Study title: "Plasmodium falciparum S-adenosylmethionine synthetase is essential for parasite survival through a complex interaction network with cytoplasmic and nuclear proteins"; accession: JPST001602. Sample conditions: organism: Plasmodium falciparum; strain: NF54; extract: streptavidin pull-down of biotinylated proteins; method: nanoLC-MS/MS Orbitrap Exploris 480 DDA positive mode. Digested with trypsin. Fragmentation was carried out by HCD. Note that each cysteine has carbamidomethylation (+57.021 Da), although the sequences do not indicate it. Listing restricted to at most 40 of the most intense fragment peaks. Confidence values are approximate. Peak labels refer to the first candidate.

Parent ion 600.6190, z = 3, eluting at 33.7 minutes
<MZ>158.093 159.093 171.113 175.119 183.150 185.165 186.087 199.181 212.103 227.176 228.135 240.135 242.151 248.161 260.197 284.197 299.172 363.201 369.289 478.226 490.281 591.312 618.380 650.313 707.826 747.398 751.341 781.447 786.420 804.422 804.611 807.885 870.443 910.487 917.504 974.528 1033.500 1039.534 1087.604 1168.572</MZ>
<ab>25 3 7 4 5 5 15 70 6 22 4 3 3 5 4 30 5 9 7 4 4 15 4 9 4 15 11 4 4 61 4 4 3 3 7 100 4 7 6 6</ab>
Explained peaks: 248.16 (y2), 618.38 (y5), 781.45 (y6), 910.49 (y7), 1039.53 (y8), 1168.57 (y9), 650.31 (y10 2+), 707.83 (y11 2+), 751.34 (y12 2+), 807.89 (y13 2+), 186.09 (b2), 299.17 (b3), 158.09 (a2)
Putative peptide: NAISDMEEEYKELTK
Chance of being right: 99%
Molecular formula: C76H122N18O30S
Mass error: +3.1 ppm
Explained intensity: 20%
Cleavages seen: 10 of 14
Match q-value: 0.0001
Stretches of unproven order: N1-A2, K11-L13, T14-K15
Probably co-isolated: IIGLGGVLDTSR/2 at m/z 600.85, with 175.12 (y1), 227.18 (b2), 284.20 (b3), 363.20 (y3), 478.23 (y4), 591.31 (y5), 747.40 (y7), 804.42 (y8), 917.50 (y9), 974.53 (y10)